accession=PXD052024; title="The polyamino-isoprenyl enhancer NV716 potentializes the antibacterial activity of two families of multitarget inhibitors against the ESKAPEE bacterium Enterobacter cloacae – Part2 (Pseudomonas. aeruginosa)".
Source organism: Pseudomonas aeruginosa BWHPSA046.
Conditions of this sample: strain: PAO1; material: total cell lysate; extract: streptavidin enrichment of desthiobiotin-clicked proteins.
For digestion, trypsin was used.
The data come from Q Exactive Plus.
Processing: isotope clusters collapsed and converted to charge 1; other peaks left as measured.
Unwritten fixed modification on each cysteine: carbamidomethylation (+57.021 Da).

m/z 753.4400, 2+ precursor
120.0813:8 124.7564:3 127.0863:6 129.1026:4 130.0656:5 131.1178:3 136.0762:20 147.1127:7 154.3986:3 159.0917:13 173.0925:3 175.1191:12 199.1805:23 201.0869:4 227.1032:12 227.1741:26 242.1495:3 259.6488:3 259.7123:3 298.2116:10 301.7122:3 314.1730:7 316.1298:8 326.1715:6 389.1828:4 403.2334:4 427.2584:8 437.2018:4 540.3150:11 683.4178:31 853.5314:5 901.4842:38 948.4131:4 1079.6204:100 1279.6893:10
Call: LLAEPEVAPIGLGAR
Assignment confidence: 0.90
Formula: C68H116N18O20 | Share of listed intensity explained: 65% | Precursor neutral mass: 1504.865 Da
Annotation:
- 1079.6204: y11
- 683.4178: y7
- 227.1741: b2
- 199.1805: a2
- 227.1032: internal EP
- 175.1191: y1
- 540.3150: y11++
- 298.2116: b3
- 1279.6893: y13
- 427.2584: b4
- 314.1730: internal LAE
- 326.1715: internal PEV
- 853.5314: y9
- 201.0869: internal AE
- 242.1495: internal LGA
- 173.0925: internal AE-CO